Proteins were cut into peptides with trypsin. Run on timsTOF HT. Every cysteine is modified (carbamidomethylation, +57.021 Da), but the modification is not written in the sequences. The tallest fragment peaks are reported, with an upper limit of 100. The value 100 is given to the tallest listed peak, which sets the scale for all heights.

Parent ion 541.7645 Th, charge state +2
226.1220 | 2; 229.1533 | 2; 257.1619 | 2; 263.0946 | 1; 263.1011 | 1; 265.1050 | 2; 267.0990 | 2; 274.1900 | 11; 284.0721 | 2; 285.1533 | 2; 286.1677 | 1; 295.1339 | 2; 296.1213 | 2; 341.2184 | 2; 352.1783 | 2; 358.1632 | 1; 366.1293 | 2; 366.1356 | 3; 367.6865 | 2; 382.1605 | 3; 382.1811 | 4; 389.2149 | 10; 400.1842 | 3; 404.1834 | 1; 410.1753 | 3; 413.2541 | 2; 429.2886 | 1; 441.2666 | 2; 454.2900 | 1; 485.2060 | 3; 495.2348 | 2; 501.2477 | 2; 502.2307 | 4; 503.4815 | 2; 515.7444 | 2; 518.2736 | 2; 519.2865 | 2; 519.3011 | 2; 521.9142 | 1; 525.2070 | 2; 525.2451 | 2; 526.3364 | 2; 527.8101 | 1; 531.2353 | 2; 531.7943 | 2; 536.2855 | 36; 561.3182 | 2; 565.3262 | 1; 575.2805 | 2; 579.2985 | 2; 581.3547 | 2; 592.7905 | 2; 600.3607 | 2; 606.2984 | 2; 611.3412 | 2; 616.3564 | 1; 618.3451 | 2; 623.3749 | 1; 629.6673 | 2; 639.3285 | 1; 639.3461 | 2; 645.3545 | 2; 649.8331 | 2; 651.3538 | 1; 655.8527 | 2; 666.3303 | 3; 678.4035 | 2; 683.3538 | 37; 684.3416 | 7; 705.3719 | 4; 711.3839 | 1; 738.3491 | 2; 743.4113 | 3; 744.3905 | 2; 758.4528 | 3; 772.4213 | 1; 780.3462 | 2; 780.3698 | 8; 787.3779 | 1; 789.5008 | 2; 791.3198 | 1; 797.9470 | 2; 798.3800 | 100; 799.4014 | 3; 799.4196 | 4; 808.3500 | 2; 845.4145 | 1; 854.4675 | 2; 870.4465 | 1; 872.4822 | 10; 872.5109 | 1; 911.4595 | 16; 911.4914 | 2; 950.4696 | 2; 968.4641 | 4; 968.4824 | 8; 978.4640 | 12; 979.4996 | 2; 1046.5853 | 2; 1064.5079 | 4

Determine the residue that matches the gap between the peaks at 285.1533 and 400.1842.
The match is aspartate (D): gap 115.0309, residue mass 115.0269.

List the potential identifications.
1) NGLDFFDVR [99%]

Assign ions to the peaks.
a3 = 257.1619, internal DF = 263.1011, y2 = 274.1900, b3 = 285.1533, y3 = 389.2149, b4 = 400.1842, internal DFF = 410.1753, y4-H2O = 518.2736, y4 = 536.2855, y5-NH3 = 666.3303, y5 = 683.3538, y6-H2O = 780.3698, y6 = 798.3800, y7 = 911.4595, y8-H2O = 950.4696, y8 = 968.4824

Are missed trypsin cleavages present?
Zero.

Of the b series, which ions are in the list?
b3 and b4.

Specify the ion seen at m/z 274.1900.
That's y2 at m/z 274.1900, in other words the last 2 residues (VR), charge 1+.

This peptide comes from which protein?
23S rRNA (Uracil(1939)-C(5))-methyltransferase RlmD (rlmD, A0A3M7L7B0), residues 198 to 206.